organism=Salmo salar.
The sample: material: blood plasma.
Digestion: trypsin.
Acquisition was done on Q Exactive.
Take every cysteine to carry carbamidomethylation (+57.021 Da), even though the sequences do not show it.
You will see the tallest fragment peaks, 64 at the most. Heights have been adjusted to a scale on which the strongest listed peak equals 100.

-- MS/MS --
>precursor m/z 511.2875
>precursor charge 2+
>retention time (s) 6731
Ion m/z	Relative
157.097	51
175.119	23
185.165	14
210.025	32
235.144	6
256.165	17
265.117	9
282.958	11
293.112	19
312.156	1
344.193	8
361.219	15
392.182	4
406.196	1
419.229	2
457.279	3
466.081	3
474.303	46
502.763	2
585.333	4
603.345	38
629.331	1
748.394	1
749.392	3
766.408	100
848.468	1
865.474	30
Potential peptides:
1) (carb)-LVYEISVR (prob. 90%)
Mods: carbamylation on the N-terminus | Molecular formula: C46H76N12O14 | Calculated monoisotopic mass: 1020.5604 Da | Precursor error: +0.1 ppm | Share of listed intensity explained: 83% | Cleavages seen: 6 of 7 | Precursor neutral mass: 1020.560 Da | Stretches of unproven order: S6-V7
Peak assignments:
b1 157.097
y1 175.119
b2 256.165
internal-YE-CO 265.117
internal-YE 293.112
y3-NH3 344.193
y3 361.219
internal-VYE 392.182
internal-YEI 406.196
b3 419.229
y4-NH3 457.279
y4 474.303
y5-H2O 585.333
y5 603.345
y6 766.408
y7 865.474